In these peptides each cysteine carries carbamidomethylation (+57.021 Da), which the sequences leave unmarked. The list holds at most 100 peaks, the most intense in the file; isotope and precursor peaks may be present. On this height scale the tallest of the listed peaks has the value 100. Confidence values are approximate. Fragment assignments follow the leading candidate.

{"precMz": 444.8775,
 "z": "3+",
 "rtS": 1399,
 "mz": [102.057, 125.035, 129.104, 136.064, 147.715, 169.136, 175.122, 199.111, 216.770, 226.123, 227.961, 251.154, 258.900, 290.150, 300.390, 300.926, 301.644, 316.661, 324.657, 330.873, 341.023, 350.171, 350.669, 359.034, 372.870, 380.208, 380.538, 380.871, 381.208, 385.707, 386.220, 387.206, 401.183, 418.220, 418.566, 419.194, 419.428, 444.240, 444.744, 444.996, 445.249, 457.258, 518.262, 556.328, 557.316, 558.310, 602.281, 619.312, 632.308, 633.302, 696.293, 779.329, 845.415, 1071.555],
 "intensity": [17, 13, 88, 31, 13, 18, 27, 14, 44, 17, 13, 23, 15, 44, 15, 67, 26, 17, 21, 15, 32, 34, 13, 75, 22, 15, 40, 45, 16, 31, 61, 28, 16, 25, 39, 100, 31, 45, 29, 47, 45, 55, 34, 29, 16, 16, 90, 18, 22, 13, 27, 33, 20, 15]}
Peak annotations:
y3 419.19
y10^2+ 602.28
y2 290.15
y4 518.26
y1 175.12
b6-H2O 696.29
y5-NH3^2+ 301.64
y7 845.42
y5 619.31
a1 102.06
y3-H2O 401.18
Candidates:
- EDDKPETVEN[+0.9840]R | 99%
Calculated mass: 1331.5841 Da
Cleavages seen: 7 of 10
Neutral mass: 1331.611 Da

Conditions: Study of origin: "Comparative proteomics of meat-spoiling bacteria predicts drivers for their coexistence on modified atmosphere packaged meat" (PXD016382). Sample details: material: bacterial cells; medium: meat simulation medium; time: exponential growth phase. The sample was digested using trypsin. Fragmentation by HCD; spectra measured on Q Exactive HF-X.